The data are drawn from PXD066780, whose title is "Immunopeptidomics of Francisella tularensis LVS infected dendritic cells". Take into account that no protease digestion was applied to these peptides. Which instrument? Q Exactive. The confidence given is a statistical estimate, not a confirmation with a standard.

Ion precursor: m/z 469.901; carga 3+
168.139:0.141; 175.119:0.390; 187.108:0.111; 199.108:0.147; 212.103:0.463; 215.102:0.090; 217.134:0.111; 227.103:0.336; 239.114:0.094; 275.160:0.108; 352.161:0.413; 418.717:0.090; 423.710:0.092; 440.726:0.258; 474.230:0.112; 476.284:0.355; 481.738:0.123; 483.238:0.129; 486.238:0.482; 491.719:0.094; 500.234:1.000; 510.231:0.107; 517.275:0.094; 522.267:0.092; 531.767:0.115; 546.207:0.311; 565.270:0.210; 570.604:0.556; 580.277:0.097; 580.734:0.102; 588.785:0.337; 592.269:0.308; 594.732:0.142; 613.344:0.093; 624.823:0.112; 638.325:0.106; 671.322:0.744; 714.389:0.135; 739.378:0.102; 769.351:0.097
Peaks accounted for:
187.108	a2
215.102	b2
352.161	b3
418.717	b8^2
440.726	y8-18^2
474.230	b9-18^2
483.238	b9^2
510.231	b5
531.767	b10^2
580.277	b11-17^2
588.785	b11^2
638.325	b6
739.378	b7
First choice: DVHSAKTPEPNVN
ID confidence: 0.99
Bond coverage: 9 of 12; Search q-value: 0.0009; From protein: Elongator complex protein 4 (Elp4, Q9ER73); Residues: 143-155; Precursor neutral mass: 1406.681 Da; Residues the ladder does not order: D1-V2, S4-A5, V12-N13